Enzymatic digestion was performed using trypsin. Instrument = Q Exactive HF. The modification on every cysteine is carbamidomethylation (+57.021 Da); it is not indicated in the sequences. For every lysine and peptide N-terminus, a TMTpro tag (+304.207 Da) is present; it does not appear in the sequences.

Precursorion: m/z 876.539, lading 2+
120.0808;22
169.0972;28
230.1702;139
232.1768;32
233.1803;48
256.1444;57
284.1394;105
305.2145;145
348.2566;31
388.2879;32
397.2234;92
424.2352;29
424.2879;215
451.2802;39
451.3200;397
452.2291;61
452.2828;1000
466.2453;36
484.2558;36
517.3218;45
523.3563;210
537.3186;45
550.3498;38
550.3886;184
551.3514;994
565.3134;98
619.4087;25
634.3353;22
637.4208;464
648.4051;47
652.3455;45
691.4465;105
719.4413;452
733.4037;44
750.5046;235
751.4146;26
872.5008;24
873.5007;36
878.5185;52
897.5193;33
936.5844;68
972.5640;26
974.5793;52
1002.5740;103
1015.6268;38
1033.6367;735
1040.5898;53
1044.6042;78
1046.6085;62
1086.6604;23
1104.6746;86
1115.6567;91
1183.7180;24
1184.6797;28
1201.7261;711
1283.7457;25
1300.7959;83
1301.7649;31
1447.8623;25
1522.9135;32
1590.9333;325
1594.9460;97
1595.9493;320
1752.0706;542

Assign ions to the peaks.
120.0808  F immonium
169.0972  PA internal
256.1444  PW-CO internal
284.1394  PW internal
305.2145  intact tag
397.2234  PWL internal
424.2879  a1+
451.3200  y1+
452.2291  PAPW internal
452.2828  b1+
484.2558  PWLS internal
517.3218  y6++
523.3563  a2+
550.3886  y2+
551.3514  b2+
565.3134  PAPWL internal
619.4087  y3-H2O+
637.4208  y3+
648.4051  b3+
652.3455  PAPWLS internal
691.4465  a4+
719.4413  b4+
750.5046  y4+
936.5844  y5+
974.5793  a6+
1002.5740  b6+
1015.6268  y6-H2O+
1033.6367  y6+
1086.6604  y7-H2O+
1104.6746  y7+
1115.6567  b7+
1183.7180  y8-H2O+
1184.6797  b8-H2O+
1201.7261  y8+
1283.7457  b9-H2O+
1300.7959  y9+
1301.7649  b9+
1752.0706  parent+

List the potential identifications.
FVPAPWLSVK
Conf.: 99%

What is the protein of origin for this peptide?
AP-2 complex subunit alpha-2 (Ap2a2, P18484), residues 251 to 260 (other genes whose proteins hold it: 1).

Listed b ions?
b1, b2, b3, b4, b6, b7 and b9.

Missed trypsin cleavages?
Zero.